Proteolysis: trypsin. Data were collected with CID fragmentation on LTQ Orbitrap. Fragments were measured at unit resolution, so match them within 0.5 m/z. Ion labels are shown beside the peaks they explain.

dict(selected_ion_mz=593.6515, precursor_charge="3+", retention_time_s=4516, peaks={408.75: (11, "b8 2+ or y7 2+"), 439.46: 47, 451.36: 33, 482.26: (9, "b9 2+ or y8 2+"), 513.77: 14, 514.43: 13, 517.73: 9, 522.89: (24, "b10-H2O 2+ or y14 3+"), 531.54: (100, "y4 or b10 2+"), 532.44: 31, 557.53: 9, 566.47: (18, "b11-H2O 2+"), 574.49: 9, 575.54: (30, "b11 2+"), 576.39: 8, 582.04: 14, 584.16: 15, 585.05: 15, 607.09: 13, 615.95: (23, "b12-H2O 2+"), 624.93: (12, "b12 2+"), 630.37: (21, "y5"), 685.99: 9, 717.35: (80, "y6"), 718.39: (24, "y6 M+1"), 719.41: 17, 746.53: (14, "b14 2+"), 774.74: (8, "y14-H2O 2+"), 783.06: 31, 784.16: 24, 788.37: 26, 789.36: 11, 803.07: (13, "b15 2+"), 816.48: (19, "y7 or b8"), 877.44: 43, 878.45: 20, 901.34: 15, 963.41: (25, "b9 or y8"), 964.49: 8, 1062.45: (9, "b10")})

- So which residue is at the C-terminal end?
  R = arginine.

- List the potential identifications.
  #1 VLDKDSTGFVSVNELR, fairly high

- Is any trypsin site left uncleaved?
  The enzyme failed to cut after K4, giving a count of 1.

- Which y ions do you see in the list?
  y5 and y6.

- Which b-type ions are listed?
  b10, b11, b12, b14 and b15.

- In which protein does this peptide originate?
  Calcium-binding protein cml13 (KIW84_025253, A0A9D5B8R2, Pisum sativum), residues 121 to 136.